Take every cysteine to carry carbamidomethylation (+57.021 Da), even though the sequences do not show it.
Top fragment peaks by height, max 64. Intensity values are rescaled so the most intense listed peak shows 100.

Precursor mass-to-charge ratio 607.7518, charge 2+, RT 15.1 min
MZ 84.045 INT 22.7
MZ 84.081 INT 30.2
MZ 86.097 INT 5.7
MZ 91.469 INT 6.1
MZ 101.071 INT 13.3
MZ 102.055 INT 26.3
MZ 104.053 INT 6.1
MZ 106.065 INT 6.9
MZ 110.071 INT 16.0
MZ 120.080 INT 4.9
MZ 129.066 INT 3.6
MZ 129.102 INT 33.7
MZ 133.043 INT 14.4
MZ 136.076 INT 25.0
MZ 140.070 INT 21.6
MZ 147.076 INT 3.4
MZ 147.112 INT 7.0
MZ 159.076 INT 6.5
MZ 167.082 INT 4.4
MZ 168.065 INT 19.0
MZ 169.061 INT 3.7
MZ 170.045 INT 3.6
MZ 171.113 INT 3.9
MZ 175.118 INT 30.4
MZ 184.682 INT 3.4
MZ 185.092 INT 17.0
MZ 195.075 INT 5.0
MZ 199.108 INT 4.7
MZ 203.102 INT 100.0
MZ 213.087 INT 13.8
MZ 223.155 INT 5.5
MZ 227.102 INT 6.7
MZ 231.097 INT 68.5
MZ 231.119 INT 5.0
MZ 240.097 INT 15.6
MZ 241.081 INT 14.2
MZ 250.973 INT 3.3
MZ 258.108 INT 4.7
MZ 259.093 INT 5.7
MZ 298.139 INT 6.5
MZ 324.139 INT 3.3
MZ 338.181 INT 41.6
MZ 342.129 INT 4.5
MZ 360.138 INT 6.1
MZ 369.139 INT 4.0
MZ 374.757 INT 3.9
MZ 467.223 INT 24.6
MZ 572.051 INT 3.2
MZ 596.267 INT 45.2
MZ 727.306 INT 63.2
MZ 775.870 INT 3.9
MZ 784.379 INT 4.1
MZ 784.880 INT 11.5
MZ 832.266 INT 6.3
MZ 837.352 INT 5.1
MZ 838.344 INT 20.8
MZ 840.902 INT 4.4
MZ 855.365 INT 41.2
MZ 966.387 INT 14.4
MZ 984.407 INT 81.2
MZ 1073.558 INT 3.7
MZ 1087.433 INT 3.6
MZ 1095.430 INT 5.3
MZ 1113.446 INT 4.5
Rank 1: TEEQMEEYR (near certain)
Chemical formula: C49H75N13O21S
Calculated monoisotopic mass: 1213.4921 Da
Mass error: -2.5 ppm
Explained intensity: 70%
Bonds covered: 8 of 8
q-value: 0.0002
Stretches of unproven order: none
Marked peaks:
MZ 84.045 INT 22.7 imm(E-H2O)
MZ 84.081 INT 30.2 ?
MZ 86.097 INT 5.7 ?
MZ 91.469 INT 6.1 ?
MZ 101.071 INT 13.3 imm(Q)
MZ 102.055 INT 26.3 imm(E)
MZ 104.053 INT 6.1 imm(M)
MZ 106.065 INT 6.9 ?
MZ 110.071 INT 16.0 ?
MZ 120.080 INT 4.9 ?
MZ 129.066 INT 3.6 ?
MZ 129.102 INT 33.7 ?
MZ 133.043 INT 14.4 ?
MZ 136.076 INT 25.0 imm(Y)
MZ 140.070 INT 21.6 ?
MZ 147.076 INT 3.4 ?
MZ 147.112 INT 7.0 ?
MZ 159.076 INT 6.5 ?
MZ 167.082 INT 4.4 ?
MZ 168.065 INT 19.0 ?
MZ 169.061 INT 3.7 ?
MZ 170.045 INT 3.6 ?
MZ 171.113 INT 3.9 ?
MZ 175.118 INT 30.4 y1
MZ 184.682 INT 3.4 ?
MZ 185.092 INT 17.0 ?
MZ 195.075 INT 5.0 ?
MZ 199.108 INT 4.7 ?
MZ 203.102 INT 100.0 a2
MZ 213.087 INT 13.8 b2-H2O
MZ 223.155 INT 5.5 ?
MZ 227.102 INT 6.7 ?
MZ 231.097 INT 68.5 b2
MZ 231.119 INT 5.0 ?
MZ 240.097 INT 15.6 EQ-H2O internal
MZ 241.081 INT 14.2 EE-H2O internal
MZ 250.973 INT 3.3 ?
MZ 258.108 INT 4.7 EQ internal
MZ 259.093 INT 5.7 EE internal
MZ 298.139 INT 6.5 ?
MZ 324.139 INT 3.3 ?
MZ 338.181 INT 41.6 y2
MZ 342.129 INT 4.5 b3-H2O
MZ 360.138 INT 6.1 b3
MZ 369.139 INT 4.0 ?
MZ 374.757 INT 3.9 ?
MZ 467.223 INT 24.6 y3
MZ 572.051 INT 3.2 ?
MZ 596.267 INT 45.2 y4
MZ 727.306 INT 63.2 y5
MZ 775.870 INT 3.9 ?
MZ 784.379 INT 4.1 ?
MZ 784.880 INT 11.5 ?
MZ 832.266 INT 6.3 ?
MZ 837.352 INT 5.1 y6-H2O
MZ 838.344 INT 20.8 y6-NH3
MZ 840.902 INT 4.4 ?
MZ 855.365 INT 41.2 y6
MZ 966.387 INT 14.4 y7-H2O
MZ 984.407 INT 81.2 y7
MZ 1073.558 INT 3.7 ?
MZ 1087.433 INT 3.6 ?
MZ 1095.430 INT 5.3 y8-H2O
MZ 1113.446 INT 4.5 y8

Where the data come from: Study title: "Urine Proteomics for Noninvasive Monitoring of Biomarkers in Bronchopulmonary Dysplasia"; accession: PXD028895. Sample species: Homo sapiens. Recorded for this sample: material: urine; time: within 72 hours of birth; extract: MStern Blotting tryptic digest. The proteins had been digested by trypsin. Setup: Q Exactive, HCD.